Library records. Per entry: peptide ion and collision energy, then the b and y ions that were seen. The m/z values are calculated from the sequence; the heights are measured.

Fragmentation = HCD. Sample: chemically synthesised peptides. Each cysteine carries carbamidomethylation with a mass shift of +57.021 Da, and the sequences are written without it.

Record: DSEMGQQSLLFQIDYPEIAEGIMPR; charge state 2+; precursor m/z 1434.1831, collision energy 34
[
175.119,27 = y1
203.066,9 = b2
272.172,54 = y2
332.109,53 = b3
403.212,44 = y3
463.149,16 = b4
516.296,4 = y4
520.171,10 = b5
573.318,81 = y5
648.229,17 = b6
702.360,15 = y6
773.397,47 = y7
776.288,11 = b7
863.320,10 = b8
886.482,25 = y8
976.404,4 = b9
1015.524,8 = y9
1112.577,100 = y10
1275.640,94 = y11
1390.667,44 = y12
1503.751,26 = y13
1631.810,16 = y14
1778.878,22 = y15
1891.962,9 = y16
]

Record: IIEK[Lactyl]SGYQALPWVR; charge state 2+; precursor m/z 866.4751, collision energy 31
[
175.119,48 = y1
227.175,25 = b2
274.187,7 = y2
460.267,2 = y3
556.334,10 = b4
557.319,100 = y4
643.366,13 = b5
670.404,9 = y5
700.388,1 = b6
741.441,22 = y6
753.391,1 = y12++
863.451,35 = b7
869.499,12 = y7
1032.562,11 = y8
1062.547,4 = b9
1089.584,22 = y9
1175.631,2 = b10
1176.616,49 = y10
1376.732,7 = y11
1458.763,39 = b12
1505.775,9 = y12
]

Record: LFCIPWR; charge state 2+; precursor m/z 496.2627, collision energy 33
[
175.119,15 = y1
261.160,11 = b2
361.198,2 = y2
366.187,1 = y5++
421.190,12 = b3
439.721,1 = y6++
458.251,59 = y3
571.335,26 = y4
731.366,100 = y5
878.434,27 = y6
]

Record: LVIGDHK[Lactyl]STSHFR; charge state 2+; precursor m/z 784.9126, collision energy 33
[
175.119,25 = y1
213.160,45 = b2
322.187,11 = y2
326.244,2 = b3
459.246,8 = y3
467.741,2 = y7++
536.270,45 = y8++
546.278,11 = y4
593.784,13 = y9++
622.294,42 = y10++
635.351,12 = b6
647.326,13 = y5
678.836,100 = y11++
728.371,24 = y12++
734.358,64 = y6
835.467,9 = b7
922.499,3 = b8
934.474,55 = y7
1071.533,42 = y8
1110.579,3 = b10
1186.560,13 = y9
1243.581,61 = y10
1247.638,3 = b11
1356.666,33 = y11
1455.734,2 = y12
]

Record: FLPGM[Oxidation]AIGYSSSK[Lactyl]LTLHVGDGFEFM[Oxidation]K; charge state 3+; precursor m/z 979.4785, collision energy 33
[
147.113,100 = y1
261.160,47 = b2
294.148,58 = y2
359.167,37 = y5++
774.349,46 = y6
946.398,53 = y8
1067.512,40 = y18++
1096.022,85 = y19++
1182.525,71 = y10
1188.083,36 = y21++
1227.571,42 = b12
]

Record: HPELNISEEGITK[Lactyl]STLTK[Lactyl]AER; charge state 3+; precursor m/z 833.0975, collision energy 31
[
175.119,68 = y1
188.103,2 = y3++
235.119,14 = b2
288.161,8 = y4++
304.162,21 = y2
338.685,3 = y5++
364.162,2 = b3
375.199,50 = y3
396.206,1 = b7++
477.246,3 = b4
525.249,6 = b9++
553.759,9 = b10++
575.315,46 = y4
591.289,6 = b5
639.849,8 = y10++
676.362,70 = y5
704.373,17 = b6
789.446,27 = y6
791.405,42 = b7
890.494,38 = y7
920.447,17 = b8
977.526,100 = y8
1049.490,20 = b9
1097.566,2 = b19++
1106.511,43 = b10
1177.642,16 = y9
1219.595,14 = b11
1278.690,18 = y10
1320.643,17 = b12
1448.796,1 = y12
1906.997,5 = y16
]

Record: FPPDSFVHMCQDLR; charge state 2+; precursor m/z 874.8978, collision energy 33
[
175.119,100 = y1
245.128,39 = b2
288.203,85 = y2
544.240,21 = b5
691.309,7 = b6
691.319,7 = y5
752.837,17 = y12++
801.364,49 = y13++
822.360,26 = y6
959.419,43 = y7
1058.476,14 = b9
1058.487,14 = y8
1407.614,10 = y11
1504.667,60 = y12
]

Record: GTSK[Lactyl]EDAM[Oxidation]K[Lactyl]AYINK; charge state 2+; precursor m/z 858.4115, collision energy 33
[
147.113,46 = y1
159.076,11 = b2
261.156,100 = y2
374.240,51 = y3
537.303,54 = y4
608.340,33 = y5
808.456,22 = y6
955.492,13 = y7
1026.529,17 = y8
1141.556,42 = y9
1270.598,31 = y10
]

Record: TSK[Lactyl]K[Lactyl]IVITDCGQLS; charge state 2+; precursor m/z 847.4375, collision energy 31
[
106.050,2 = y1
189.087,6 = b2
219.134,71 = y2
347.193,18 = y3
389.203,58 = b3
457.781,3 = b7++
508.305,6 = b8++
589.319,100 = b4
645.834,2 = b10++
702.403,68 = b5
796.914,5 = y13++
801.472,67 = b6
914.556,19 = b7
1015.603,1 = b8
1130.630,13 = b9
1475.741,2 = b12
]

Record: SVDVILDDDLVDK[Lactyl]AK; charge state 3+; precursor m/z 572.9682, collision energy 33
[
147.113,27 = y1
187.108,29 = b2
218.150,28 = y2
302.135,42 = b3
401.203,43 = b4
418.266,28 = y3
514.287,24 = b5
533.293,89 = y4
632.361,100 = y5
745.445,27 = y6
975.499,10 = y8
1090.526,21 = y9
1203.610,11 = y10
]